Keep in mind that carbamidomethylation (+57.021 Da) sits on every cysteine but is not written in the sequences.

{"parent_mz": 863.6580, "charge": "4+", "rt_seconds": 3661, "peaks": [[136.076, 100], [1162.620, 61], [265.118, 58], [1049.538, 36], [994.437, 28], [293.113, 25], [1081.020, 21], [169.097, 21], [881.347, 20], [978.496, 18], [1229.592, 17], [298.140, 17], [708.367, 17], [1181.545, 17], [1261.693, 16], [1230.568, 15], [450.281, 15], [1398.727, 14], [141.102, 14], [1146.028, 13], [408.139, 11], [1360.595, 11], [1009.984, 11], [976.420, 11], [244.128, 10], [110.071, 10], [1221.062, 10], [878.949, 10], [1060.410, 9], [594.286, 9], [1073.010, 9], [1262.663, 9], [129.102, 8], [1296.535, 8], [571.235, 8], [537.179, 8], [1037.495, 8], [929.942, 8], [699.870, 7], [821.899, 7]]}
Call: YEDEDKTLPAESGCTIEDHVIAGNVEEFRK, very strong
Modified residues: only the fixed ones
Chemical formula: C147H227N39O55S
Intensity explained: 83%
Protein's organism: Homo sapiens
Measured neutral mass: 3450.603 Da
Stretches of unproven order: Y1-E2, D5-T7, P9-E11, G13-I16, E17-D18, G23-V25, F28-K30
Peak assignments:
110.071: H immonium
129.102: y1-H2O
136.076: Y immonium
141.102: PA-CO internal
169.097: PA internal
244.128: DK internal
265.118: a2
293.113: b2
298.140: PAE internal
408.139: b3
450.281: y3
537.179: b4
699.870: y12²⁺
708.367: y5
821.899: y14²⁺
881.347: b7
976.420: b8-H2O
978.496: y8
994.437: b8
1037.495: y18²⁺
1049.538: y9
1081.020: y19²⁺
1162.620: y10
1221.062: y22-NH3²⁺
1229.592: y22²⁺
1261.693: y11
1360.595: b12-H2O
1398.727: y12

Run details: The biological material was derived from Homo sapiens. Sample conditions: clinical group: histologically normal; time: adult; material: testis; extract: basic reversed-phase peptide fractionation; method: basic reversed-phase fractionation, LTQ Orbitrap Elite; fraction: 23. Enzyme: trypsin. Ion dissociation was performed by HCD.